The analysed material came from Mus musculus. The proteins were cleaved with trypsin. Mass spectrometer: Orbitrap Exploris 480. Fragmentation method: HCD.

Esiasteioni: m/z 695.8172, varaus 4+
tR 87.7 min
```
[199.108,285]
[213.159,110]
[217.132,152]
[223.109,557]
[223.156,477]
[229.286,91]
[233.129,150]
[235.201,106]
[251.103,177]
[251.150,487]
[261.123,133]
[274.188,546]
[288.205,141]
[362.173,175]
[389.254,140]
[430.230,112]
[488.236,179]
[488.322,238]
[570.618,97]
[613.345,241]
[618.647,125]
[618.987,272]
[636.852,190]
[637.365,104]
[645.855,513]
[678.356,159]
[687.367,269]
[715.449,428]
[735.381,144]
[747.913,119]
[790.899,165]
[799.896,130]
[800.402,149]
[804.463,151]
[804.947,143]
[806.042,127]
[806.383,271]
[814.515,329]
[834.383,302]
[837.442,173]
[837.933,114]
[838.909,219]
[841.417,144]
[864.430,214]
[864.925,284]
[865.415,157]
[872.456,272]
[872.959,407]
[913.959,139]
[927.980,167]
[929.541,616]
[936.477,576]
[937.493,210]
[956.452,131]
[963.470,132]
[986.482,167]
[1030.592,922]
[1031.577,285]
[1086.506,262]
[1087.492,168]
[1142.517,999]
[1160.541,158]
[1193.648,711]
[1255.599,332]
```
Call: SYNPFDDDVEEEDTRPAPWKDVR
Probability: 90%
Close rivals: none in contention
Chemical formula: C121H174N32O44
Share of listed intensity explained: 20%
Bonds covered: 9 of 22
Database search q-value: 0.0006
Source protein: Synaptosomal-associated protein 29 (Snap29, Q9ERB0)
Protein positions: 7-29
Taxon: Mus musculus
Observed mass: 2779.240 Da
Residues the ladder does not order: S1-Y2, P4-F5, E12-D13, T14-D21, V22-R23
Labelled peaks: 223.109 (a2), 251.103 (b2), 274.188 (y2), 613.345 (y10²⁺), 735.381 (y12²⁺), 790.899 (y13-H2O²⁺), 799.896 (y13²⁺), 800.402 (y13²⁺ 13C), 806.042 (y20³⁺), 806.383 (y20³⁺ 13C), 864.430 (y14²⁺), 864.925 (y14²⁺ 13C), 913.959 (y15²⁺), 1086.506 (y18²⁺)
Further peaks fit a co-eluting peptide: TPYTDVNIVTIR [z=2] - 199.108 (b2), 288.205 (y2), 362.173 (b3), 389.254 (y3), 488.322 (y4), 715.449 (y6), 814.515 (y7), 929.541 (y8), 1030.592 (y9), 1193.648 (y10)